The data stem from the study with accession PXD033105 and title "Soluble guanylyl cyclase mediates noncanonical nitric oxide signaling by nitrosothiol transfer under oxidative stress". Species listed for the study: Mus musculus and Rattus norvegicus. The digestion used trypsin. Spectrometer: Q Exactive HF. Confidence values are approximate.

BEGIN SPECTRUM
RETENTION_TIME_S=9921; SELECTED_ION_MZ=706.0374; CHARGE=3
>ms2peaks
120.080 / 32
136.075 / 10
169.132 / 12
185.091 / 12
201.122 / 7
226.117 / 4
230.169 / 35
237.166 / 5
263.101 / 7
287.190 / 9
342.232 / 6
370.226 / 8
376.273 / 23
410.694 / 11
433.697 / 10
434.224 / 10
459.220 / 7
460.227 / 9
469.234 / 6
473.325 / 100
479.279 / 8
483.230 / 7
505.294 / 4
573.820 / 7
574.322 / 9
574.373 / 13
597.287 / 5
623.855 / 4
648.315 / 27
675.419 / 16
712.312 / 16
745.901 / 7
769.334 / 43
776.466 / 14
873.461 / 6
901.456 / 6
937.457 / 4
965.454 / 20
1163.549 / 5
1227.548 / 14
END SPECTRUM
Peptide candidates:
- (+229.16)-GM(+15.99)YDGPVFDLTTTPK(+229.16) (confidence 0.99)
Modified residues: a TMT 6/10/11-plex tag on the N-terminus, oxidation on M2 and a TMT 6/10/11-plex tag on K15
Monoisotopic mass: 2115.0964 Da
Precursor mass error: -2.8 ppm
Backbone bonds with an ion: 12 of 14
Measured neutral mass: 2115.090 Da
Peak assignments:
- y1, 376.273
- y2, 473.325
- y2++, 237.166
- y3, 574.373
- y4, 675.419
- y5, 776.466
- b1, 287.190
- b2, 434.224
- b3, 597.287
- b4, 712.312
- b5, 769.334
- b7, 965.454
- b9, 1227.548
- b2-CH4SO, 370.226
- b4-CH4SO, 648.315
- b7-CH4SO, 901.456
- b9-CH4SO, 1163.549
- a7, 937.457
- int(FD), 263.101
- int(PVFD), 459.220
- imm F, 120.080
- imm Y, 136.075
- whole tag, 230.169